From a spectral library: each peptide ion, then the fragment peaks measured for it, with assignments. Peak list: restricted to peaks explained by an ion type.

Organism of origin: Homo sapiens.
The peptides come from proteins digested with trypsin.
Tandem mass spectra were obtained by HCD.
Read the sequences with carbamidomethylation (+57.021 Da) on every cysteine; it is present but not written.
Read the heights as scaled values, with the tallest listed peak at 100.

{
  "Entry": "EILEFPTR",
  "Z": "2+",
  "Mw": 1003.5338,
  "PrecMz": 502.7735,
  "peakList": [[120.08, 8, "immonium F"], [175.12, 15, "y1"], [199.11, 2, "int. PT"], [199.18, 3, "int. IL-CO"], [215.14, 89, "a2"], [225.12, 7, "b2-H2O"], [227.18, 2, "int. IL"], [243.13, 53, "b2"], [259.14, 2, "y2-NH3"], [260.65, 2, "y4²⁺"], [276.17, 3, "y2"], [338.21, 17, "b3-H2O"], [356.19, 13, "y3-NH3"], [373.22, 58, "y3"], [467.25, 4, "b4-H2O"], [520.29, 100, "y4"], [631.32, 13, "y5-H2O"], [649.33, 71, "y5"], [744.40, 2, "y6-H2O"], [762.41, 85, "y6"]]
}
Estimated confidence: firm, 99%